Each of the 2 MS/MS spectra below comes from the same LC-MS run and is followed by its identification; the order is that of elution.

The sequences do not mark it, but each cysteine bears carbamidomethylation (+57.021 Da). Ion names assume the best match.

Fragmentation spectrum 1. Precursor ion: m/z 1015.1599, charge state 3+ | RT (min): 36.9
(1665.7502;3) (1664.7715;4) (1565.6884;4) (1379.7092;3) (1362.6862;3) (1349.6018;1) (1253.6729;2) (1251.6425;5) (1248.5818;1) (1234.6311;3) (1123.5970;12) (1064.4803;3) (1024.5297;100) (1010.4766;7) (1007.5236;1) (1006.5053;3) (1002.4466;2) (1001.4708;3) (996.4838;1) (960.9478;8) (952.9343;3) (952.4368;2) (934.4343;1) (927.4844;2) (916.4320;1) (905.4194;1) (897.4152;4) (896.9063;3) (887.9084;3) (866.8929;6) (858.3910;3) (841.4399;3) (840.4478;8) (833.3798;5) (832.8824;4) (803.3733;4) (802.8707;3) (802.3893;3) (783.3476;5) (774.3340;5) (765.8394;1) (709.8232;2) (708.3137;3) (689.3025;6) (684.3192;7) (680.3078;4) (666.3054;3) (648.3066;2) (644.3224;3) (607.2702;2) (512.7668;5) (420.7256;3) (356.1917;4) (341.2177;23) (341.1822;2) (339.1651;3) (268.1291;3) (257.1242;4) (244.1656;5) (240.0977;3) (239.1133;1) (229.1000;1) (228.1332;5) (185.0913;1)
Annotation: y2 +PK = 244.1656, y3 +P = 341.2177, y6 +SSE = 644.3224, y8 +PV = 840.4478, y8 2+ = 420.7256, y9 +S = 927.4844, y10 +P = 1024.5297, y10 2+ = 512.7668, y11 +V = 1123.5970, y12 +Q = 1251.6425, y13 +Q = 1379.7092, b7 = 708.3137, b11 = 1064.4803, b14 +PTS = 1349.6018, b16 +SE = 1565.6884, b16 2+ = 783.3476, b17 +V = 1664.7715, b17 2+ = 832.8824, b18 2+ +Q = 896.9063, b19 2+ +Q = 960.9478, b20 2+ +V = 1010.4766, y10-H2O = 1006.5053, y12-NH3 = 1234.6311, y13-NH3 = 1362.6862, b3-H2O = 268.1291, b14-H2O 2+ = 666.3054, b15-H2O 2+ = 709.8232, b16-H2O 2+ = 774.3340, b18-H2O 2+ = 887.9084, b19-NH3 2+ = 952.4368, b20-H2O 2+ = 1001.4708, int(SP) = 185.0913, int(VQ) = 228.1332, int(PM) = 229.1000, int(QQ) = 257.1242, int(VQQ) = 356.1917, b17 2+ 13C = 833.3798, b18 2+ 13C = 897.4152, b19-NH3 2+ 13C = 952.9343
Hits:
1) TSPMPGHPTASPTSSEVQQVPSPVSSEPPK 90%
PTMs: none; Molecular formula: C130H207N35O47S; Precursor mass error: -0.8 ppm; Bonds covered: 13 of 29; Protein match: Receptor-type tyrosine-protein phosphatase-like N (PTPRN, Q16849); Stretches of unproven order: T1-H7, P8-S11, P12-S14, S15-E16, P23-V24, S25-E27, P29-K30

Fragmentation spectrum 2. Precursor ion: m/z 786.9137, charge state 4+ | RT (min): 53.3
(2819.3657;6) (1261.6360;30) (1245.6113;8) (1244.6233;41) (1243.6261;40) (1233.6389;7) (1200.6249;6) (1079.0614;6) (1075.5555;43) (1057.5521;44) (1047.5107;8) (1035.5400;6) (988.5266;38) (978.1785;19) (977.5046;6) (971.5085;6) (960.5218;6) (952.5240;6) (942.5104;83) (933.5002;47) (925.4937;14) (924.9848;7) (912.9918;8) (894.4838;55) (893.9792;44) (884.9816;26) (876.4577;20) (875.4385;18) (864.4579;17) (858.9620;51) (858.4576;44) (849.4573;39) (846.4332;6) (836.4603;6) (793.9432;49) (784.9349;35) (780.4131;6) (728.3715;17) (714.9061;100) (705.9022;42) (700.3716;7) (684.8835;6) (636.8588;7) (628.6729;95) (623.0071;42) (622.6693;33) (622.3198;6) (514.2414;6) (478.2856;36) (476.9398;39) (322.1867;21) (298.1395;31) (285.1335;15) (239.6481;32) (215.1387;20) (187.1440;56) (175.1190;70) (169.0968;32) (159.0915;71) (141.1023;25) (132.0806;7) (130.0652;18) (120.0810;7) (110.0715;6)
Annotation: y1 +R = 175.1190, y3 +FR = 478.2856, y3 2+ = 239.6481, y12 2+ = 714.9061, y12 3+ = 476.9398, y14 2+ +GT = 793.9432, y15 2+ +E = 858.4576, y16 2+ +A = 893.9792, y17 2+ +P = 942.5104, y17 3+ = 628.6729, y18 2+ +W = 1035.5400, y19 2+ +S = 1079.0614, y25 3+ = 977.5046, b2 +TL = 215.1387, b6 = 728.3715, b7 +F = 875.4385, b8 +L = 988.5266, b9 +S = 1075.5555, b10 +W = 1261.6360, y12-H2O 2+ = 705.9022, y14-H2O 2+ = 784.9349, y15-H2O 2+ = 849.4573, y16-H2O 2+ = 884.9816, y17-H2O 2+ = 933.5002, y21-NH3 2+ = 1200.6249, b9-H2O = 1057.5521, b10-H2O = 1243.6261, b10-H2O 2+ = 622.3198, a2 = 187.1440, a6 = 700.3716, a10 = 1233.6389, int(PA-CO) = 141.1023, int(PA) = 169.0968, int(FH) = 285.1335, int(PAE) = 298.1395, int(TQFH) = 514.2414, Imm-H = 110.0715, Imm-F = 120.0810, Imm-W = 159.0915, y15 2+ 13C = 858.9620, y16 2+ 13C = 894.4838, b10-H2O 13C = 1244.6233
Hits:
1) TLTQFHFLSWPAEGTPASTRPLLDFRR 90%
PTMs: none; Molecular formula: C145H218N40O39; Precursor mass error: -1.5 ppm; Bonds covered: 12 of 26; Protein match: Receptor-type tyrosine-protein phosphatase-like N (PTPRN, Q16849); Stretches of unproven order: T1-L2, T3-H6, G14-T15, P16-D24, F25-R26

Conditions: In terms of species, the sample is from Homo sapiens. Digestion enzyme: trypsin. The method of fragmentation was HCD.